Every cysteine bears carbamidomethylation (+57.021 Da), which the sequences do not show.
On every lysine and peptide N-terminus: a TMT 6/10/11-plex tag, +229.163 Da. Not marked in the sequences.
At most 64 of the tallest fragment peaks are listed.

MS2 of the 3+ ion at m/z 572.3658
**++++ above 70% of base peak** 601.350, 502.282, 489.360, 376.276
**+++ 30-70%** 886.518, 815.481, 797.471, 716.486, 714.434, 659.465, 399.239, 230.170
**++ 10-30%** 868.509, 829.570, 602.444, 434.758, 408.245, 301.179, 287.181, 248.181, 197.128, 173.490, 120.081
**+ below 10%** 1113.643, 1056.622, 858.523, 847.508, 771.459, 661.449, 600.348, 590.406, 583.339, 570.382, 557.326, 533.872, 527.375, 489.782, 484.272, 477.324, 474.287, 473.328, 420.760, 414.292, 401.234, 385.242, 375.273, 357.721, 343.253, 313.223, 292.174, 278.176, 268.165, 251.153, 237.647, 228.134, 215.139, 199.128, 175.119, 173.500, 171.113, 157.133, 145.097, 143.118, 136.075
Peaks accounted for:
y1 376.28
y2 489.36
y3 602.44
y4 659.47
y5 716.49
y6 829.57
b2 401.23
b3 502.28
b4 601.35
b5 714.43
b6 815.48
b7 886.52
b9 1056.62
b10 1113.64
b3-H2O 484.27
b4-H2O 583.34
b6-H2O 797.47
b7-H2O 868.51
a3 474.29
a7 858.52
internal LG-CO 143.12
internal LG 171.11
internal LT-H2O 197.13
internal LT 215.14
internal LGG 228.13
internal VLTA 385.24
whole tag 230.17
Proposed sequence: GNTVLTALGGILK - 99%
Chemical formula: C72[13C]8H141N17[15N]2O21; Monoisotopic mass: 1714.0759 Da; Error: -0.2 ppm; Matched intensity: 73%; Bonds covered: 11 of 12; Precursor neutral mass: 1714.076 Da; Peptide ends: one end was not made by the enzyme; Residues whose order the peaks leave open: G1-N2

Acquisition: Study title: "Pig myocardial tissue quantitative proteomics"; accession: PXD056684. The material is from Sus scrofa domesticus. Sample details: strain: Large White; material: myocardial tissue. Proteolysis was carried out with trypsin. Mass spectrometer Orbitrap Fusion, fragmentation HCD.